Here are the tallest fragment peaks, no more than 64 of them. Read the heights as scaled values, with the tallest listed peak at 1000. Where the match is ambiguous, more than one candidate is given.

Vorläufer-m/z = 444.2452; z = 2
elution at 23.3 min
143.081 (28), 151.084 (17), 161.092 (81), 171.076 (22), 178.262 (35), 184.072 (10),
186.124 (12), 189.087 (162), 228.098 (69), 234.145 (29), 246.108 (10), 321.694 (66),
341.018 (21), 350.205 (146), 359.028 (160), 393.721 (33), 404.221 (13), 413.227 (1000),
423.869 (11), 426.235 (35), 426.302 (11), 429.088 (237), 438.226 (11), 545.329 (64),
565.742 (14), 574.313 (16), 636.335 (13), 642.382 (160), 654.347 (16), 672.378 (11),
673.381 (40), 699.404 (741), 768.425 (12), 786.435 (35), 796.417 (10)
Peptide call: TSGPPTISK, probability 0.99
Mods: none | Formula: C38H66N10O14 | Calculated mass: 886.4760 Da | Bond coverage: 5 of 8 | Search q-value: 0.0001 | Protein match: Melanoma-associated antigen E1 (MAGEE1, Q9HCI5) | Taxon: Homo sapiens | Neutral mass: 886.476 Da | Residues whose order the peaks leave open: P5-I7, S8-K9
Annotated peaks: 234.15 y2, 545.33 y5, 642.38 y6, 321.69 y6++, 699.40 y7, 350.21 y7++, 786.44 y8, 393.72 y8++, 189.09 b2, 246.11 b3, 654.35 b7, 768.43 y8-H2O, 171.08 b2-H2O, 228.10 b3-H2O, 636.34 b7-H2O, 161.09 a2

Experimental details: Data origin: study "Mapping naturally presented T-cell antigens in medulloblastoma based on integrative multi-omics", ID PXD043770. The sample was obtained from Homo sapiens. Sample details: material: brain tumor tissue; clinical group: medulloblastoma; extract: HLA class I immunoprecipitation (W6/32). Digestion protocol: none (no protease). Run on Orbitrap Fusion Lumos, fragmented with CID.